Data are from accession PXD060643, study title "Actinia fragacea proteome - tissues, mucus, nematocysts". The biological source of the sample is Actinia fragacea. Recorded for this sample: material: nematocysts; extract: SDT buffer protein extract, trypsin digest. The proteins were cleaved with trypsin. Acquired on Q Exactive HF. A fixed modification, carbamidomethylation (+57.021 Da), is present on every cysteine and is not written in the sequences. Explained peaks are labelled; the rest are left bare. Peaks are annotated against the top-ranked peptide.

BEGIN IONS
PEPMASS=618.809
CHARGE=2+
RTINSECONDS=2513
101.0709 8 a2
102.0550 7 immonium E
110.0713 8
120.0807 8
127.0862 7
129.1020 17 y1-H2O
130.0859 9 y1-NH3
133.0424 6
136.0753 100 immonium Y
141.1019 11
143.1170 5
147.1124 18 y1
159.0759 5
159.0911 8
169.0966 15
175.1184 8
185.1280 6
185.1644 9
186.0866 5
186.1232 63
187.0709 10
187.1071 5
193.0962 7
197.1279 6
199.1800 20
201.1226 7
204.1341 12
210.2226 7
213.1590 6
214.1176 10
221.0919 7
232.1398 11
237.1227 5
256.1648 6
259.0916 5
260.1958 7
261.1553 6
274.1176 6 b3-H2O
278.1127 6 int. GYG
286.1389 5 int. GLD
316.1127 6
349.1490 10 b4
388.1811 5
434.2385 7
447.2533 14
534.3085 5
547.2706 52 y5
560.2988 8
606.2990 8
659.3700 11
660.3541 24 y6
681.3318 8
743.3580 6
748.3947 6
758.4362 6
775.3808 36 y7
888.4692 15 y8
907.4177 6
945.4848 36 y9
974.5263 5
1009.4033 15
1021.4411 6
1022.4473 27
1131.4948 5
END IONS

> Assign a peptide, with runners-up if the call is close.
AGYGLDLPSSEK (99%)